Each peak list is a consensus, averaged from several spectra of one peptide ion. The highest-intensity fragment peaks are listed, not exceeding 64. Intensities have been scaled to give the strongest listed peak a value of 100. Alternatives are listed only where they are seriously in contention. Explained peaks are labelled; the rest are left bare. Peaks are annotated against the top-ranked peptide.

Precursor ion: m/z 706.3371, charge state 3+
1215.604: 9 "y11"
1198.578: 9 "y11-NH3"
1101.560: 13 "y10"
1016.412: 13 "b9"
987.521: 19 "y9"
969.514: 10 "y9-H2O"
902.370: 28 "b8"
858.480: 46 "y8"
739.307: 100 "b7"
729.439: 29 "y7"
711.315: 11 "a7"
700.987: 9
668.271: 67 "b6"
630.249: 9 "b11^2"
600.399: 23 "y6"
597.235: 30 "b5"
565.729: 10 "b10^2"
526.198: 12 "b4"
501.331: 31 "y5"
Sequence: HIDC[Carbamidomethyl]AAAYNNEEEVGLALK
Estimated confidence: near certain, 99%
Modified residues: carbamidomethylation on C4
Monoisotopic mass: 2115.9895 Da
Bonds covered: 11 of 18
Order taken from the database: H1-C4, G15-K19

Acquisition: Species: Zea mays. Peptide fragmentation: CID.